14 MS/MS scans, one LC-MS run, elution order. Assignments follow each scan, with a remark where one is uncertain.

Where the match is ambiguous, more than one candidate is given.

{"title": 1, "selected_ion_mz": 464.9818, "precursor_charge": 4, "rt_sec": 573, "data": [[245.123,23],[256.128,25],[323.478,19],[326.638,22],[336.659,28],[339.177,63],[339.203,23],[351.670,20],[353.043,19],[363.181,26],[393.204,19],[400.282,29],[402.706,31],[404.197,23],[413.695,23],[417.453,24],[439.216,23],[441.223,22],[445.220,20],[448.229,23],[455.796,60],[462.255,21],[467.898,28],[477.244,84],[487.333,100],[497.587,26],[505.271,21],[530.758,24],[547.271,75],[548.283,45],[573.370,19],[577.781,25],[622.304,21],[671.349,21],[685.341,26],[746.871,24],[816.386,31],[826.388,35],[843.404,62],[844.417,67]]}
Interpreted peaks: 477.244: y4; 548.283: y5 +A; 685.341: y6 +H; 843.404: y8 +GT; 497.587: y15³⁺; 245.123: y2-NH3; 826.388: y8-NH3; 413.695: y8-NH3²⁺; 505.271: y10-H2O²⁺; 577.781: b13-H2O²⁺; 256.128: int(PGT); 363.181: int(HAPG)
Shortlist:
1. AGTHAPGTHALGTHAQSSR: 0.90
Explained intensity: 32%

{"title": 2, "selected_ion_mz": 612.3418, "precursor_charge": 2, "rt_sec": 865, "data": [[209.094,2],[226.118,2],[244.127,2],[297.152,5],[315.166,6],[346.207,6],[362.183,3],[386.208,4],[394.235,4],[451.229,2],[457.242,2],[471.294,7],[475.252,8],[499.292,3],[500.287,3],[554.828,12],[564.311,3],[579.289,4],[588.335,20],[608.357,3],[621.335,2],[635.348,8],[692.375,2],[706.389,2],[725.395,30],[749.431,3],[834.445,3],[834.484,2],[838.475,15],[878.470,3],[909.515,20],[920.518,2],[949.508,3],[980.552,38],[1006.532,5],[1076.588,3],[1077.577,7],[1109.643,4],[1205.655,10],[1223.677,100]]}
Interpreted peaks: 346.207: y4; 475.252: y5 +E; 588.335: y6 +L; 725.395: y7 +H; 838.475: y8 +L; 909.515: y9 +A; 980.552: y10 +A; 554.828: y11²⁺ +K; 244.127: b2 +DK; 315.166: b3 +A; 386.208: b4 +A; 499.292: b5 +L; 749.431: b7 +HL; 878.470: b8 +E; 949.508: b9 +A; 1006.532: b10 +G; 1077.577: b11 +A; 457.242: y5-H2O; 226.118: b2-H2O; 297.152: b3-H2O; 471.294: a5; 1223.677: prec; 451.229: int(HLEA)
Shortlist:
1. DKAALHLEAGAK: 0.99
Explained intensity: 84%

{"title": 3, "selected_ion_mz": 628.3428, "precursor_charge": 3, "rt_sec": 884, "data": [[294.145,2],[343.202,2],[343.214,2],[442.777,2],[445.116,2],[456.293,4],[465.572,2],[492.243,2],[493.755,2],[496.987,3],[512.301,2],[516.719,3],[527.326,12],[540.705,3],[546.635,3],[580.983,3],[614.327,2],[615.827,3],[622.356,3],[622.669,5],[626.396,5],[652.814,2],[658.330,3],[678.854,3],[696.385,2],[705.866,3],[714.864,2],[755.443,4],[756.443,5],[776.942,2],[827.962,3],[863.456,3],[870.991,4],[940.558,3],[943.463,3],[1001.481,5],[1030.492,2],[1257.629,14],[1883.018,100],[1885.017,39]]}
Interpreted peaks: 343.214: y3 +PAR; 456.293: y4 +I; 527.326: y5 +A; 626.396: y6 +V; 755.443: y7 +E; 940.558: y9 +GK; 776.942: y15²⁺; 580.983: y17³⁺ +ST; 658.330: b7; 943.463: b10 +PST; 1257.629: b13 +GKE; 678.854: b14²⁺ +V; 512.301: y10-H2O²⁺; 705.866: b15-NH3²⁺; 622.669: prec-NH3³⁺; 1883.018: prec
Shortlist:
1. AASTGRNPSTGKEVAIPAR: 0.90
Explained intensity: 62%

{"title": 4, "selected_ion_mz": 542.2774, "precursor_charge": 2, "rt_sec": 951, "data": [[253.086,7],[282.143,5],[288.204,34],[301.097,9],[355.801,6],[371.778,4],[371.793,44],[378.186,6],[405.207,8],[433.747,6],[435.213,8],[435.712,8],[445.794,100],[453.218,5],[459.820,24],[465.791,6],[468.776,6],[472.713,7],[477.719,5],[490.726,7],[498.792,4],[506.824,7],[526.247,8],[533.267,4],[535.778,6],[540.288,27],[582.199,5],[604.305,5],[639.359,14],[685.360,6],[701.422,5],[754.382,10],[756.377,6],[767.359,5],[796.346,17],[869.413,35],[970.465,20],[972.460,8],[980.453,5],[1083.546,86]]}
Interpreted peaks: 288.204: y2 +IR; 540.288: y4 +HD; 639.359: y5 +V; 754.382: y6 +D; 869.413: y7 +D; 435.213: y7²⁺; 970.465: y8 +T; 796.346: b7; 526.247: b5-H2O; 533.267: prec-H2O²⁺; 1083.546: prec; 435.712: y7²⁺ M+1
Shortlist:
1. LTDDVHDIR: 0.99
Explained intensity: 46%

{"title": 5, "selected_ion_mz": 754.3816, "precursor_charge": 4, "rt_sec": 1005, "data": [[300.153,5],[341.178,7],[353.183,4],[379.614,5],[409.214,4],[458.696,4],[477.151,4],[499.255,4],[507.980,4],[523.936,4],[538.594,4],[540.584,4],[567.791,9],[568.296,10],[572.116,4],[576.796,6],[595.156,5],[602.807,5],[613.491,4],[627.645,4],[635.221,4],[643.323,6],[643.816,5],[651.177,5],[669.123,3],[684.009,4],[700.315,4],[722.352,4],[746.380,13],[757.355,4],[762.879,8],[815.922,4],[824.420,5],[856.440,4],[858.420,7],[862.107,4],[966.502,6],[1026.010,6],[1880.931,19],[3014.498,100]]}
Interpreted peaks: 858.420: y8; 643.323: y12²⁺; 762.879: y15²⁺ +PAA; 1880.931: y19; 627.645: y19³⁺; 722.352: y29⁴⁺; 341.178: b3 +KPD; 966.502: b9; 567.791: b11²⁺ +PA; 856.440: b18-H2O²⁺; 3014.498: prec; 300.153: int(PTT); 353.183: int(PAPS); 568.296: b11²⁺ M+1
Shortlist:
1. KPDEAKPEAPAPSATPAAPSDKAPEKPTTD: 0.60

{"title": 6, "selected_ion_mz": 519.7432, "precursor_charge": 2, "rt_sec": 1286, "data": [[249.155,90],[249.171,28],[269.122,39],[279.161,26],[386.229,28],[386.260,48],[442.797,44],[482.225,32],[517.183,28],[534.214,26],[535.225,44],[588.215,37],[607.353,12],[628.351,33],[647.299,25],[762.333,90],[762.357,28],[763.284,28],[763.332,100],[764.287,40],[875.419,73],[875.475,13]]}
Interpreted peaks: 534.214: y4; 647.299: y5 +I; 762.333: y6 +D; 875.419: y7 +I; 517.183: y4-NH3
Shortlist:
1. YIDIDDER: 0.99
Explained intensity: 27%

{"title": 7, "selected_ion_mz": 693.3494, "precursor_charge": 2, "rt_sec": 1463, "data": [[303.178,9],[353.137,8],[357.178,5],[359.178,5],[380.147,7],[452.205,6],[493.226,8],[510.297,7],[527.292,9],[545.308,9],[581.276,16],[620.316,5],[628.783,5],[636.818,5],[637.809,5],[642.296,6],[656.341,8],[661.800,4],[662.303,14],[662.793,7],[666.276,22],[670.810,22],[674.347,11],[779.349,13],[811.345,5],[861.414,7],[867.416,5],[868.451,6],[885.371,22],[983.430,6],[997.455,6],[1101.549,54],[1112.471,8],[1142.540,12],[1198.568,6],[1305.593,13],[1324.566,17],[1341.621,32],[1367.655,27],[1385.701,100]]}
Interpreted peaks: 1101.549: y9; 636.818: y11²⁺ +GN; 867.416: b8; 1142.540: b10 +FQ; 1198.568: y10-NH3; 997.455: b9-NH3; 1385.701: prec
Shortlist:
1. IGNPHNFSFQPK: 0.90
Explained intensity: 35%

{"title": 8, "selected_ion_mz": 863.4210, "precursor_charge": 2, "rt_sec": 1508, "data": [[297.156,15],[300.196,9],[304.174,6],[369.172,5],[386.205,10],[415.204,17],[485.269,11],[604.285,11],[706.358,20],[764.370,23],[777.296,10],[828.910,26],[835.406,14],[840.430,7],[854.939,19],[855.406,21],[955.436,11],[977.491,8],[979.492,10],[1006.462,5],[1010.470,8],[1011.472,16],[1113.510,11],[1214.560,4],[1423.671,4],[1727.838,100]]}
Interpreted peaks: 604.285: y4; 1011.472: y8; 706.358: y12²⁺; 1423.671: b14; 1006.462: b11-NH3
Shortlist:
1. AGADVVTTGNHVWDQR: 0.90
Explained intensity: 14%

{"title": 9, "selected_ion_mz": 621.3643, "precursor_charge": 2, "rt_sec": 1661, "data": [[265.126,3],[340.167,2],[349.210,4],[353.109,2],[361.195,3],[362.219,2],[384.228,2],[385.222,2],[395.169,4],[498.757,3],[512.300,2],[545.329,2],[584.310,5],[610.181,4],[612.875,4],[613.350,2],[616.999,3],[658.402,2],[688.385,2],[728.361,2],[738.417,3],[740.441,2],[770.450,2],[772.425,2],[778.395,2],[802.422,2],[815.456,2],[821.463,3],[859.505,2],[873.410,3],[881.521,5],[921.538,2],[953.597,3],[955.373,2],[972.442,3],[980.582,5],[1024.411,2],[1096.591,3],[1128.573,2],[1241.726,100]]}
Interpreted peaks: 545.329: y5; 658.402: y6 +L; 385.222: b3 +RID; 584.310: b5 +AQ; 349.210: b6²⁺ +L; 881.521: b8 +AI; 980.582: b9 +V; 1241.726: prec
Shortlist:
1. RIDAQLAIVDK: 0.90
Explained intensity: 62%

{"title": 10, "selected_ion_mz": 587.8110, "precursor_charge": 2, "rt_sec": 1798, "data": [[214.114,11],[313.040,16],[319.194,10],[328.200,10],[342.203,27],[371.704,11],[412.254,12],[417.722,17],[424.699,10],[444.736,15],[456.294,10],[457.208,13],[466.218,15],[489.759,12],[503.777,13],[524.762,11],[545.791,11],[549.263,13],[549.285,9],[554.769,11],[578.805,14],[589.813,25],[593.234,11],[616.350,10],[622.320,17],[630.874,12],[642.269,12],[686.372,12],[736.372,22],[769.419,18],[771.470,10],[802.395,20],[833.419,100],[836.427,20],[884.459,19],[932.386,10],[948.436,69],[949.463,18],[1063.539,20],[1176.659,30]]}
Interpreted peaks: 622.320: y5; 736.372: y6 +N; 833.419: y7 +P; 948.436: y8 +D; 342.203: b3 +LLD; 769.419: y7-CH4SO; 466.218: y8-NH3²⁺; 578.805: prec-H2O²⁺
Shortlist:
1. LLDPNNM[+15.9949]TLK: 0.90
Explained intensity: 39%

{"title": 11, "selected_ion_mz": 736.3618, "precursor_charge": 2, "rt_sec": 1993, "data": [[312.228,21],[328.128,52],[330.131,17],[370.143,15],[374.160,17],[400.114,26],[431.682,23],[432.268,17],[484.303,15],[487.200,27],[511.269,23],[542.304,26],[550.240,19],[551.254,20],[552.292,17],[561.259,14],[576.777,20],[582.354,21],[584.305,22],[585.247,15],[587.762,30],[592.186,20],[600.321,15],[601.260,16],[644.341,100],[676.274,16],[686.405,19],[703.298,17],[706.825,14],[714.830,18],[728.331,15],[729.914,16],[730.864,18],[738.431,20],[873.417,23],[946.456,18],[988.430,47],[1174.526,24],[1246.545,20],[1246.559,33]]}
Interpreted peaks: 432.268: y4; 644.341: y6 +PD; 873.417: y8 +DN; 988.430: y9 +D; 1174.526: y10 +W; 587.762: y10²⁺; 484.303: b4
Shortlist:
1. IIAWDDNPDSVAR: 0.90
Explained intensity: 28%

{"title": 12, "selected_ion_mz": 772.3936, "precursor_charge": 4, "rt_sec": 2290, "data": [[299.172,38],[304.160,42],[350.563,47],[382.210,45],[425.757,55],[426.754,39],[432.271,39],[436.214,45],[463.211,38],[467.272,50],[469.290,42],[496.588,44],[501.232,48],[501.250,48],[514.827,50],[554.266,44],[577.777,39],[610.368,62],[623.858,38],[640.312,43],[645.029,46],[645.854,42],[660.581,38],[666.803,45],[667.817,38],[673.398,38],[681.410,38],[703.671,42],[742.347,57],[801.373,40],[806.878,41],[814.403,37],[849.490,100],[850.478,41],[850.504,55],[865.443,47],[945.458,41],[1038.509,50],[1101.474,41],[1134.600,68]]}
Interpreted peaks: 610.368: y6; 681.410: y7 +A; 849.490: y9 +PA; 299.172: b3 +NAI; 742.347: b7
Shortlist:
1. NAIWGEAQAATPTAETPAATPSTPAAPVPAAR: 0.60

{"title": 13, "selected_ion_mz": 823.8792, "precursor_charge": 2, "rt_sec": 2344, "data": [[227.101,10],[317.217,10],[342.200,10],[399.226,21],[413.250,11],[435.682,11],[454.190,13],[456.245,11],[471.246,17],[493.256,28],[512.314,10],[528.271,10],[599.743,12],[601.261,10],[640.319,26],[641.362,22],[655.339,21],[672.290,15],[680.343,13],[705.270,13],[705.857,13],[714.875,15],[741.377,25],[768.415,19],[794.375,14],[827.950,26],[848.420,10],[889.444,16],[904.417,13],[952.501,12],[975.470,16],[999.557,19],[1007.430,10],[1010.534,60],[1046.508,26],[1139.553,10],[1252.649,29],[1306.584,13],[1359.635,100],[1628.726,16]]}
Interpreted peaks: 493.256: y4; 640.319: y5 +F; 741.377: y6 +T; 975.470: y8 +SF; 1046.508: y9 +A; 1359.635: y12 +PSE; 672.290: b7; 1007.430: b10 +SFT; 454.190: b5-H2O
Shortlist:
1. ATDPSEASFTFGNFR: 0.90
Explained intensity: 34%

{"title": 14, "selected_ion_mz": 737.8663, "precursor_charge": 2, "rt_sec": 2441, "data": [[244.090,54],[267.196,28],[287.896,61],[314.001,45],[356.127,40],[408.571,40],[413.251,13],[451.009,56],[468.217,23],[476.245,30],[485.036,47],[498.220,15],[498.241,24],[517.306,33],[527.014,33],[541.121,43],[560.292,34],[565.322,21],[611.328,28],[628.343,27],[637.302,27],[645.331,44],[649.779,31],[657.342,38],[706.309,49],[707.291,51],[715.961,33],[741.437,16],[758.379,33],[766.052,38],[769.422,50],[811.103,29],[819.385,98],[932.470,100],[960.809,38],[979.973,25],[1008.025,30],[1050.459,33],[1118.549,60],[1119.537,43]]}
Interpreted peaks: 706.309: y6; 819.385: y7 +I; 932.470: y8 +L; 1118.549: y9 +W; 244.090: b3 +GEG; 769.422: b7
Shortlist:
1. GEGIWLITEDGER: 0.90
Explained intensity: 26%

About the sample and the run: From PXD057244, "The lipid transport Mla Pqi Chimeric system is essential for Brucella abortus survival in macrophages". Sampled organism(s): Brucella abortus. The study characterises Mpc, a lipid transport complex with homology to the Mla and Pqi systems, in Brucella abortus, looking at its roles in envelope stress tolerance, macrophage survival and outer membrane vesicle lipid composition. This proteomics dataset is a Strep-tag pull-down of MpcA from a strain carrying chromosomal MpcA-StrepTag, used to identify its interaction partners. Recorded for this sample: material: cell lysate; extract: Strep-tag affinity pull-down of MpcA (MagStrep XT beads). The digestion used trypsin. Acquisition was done on timsTOF Pro.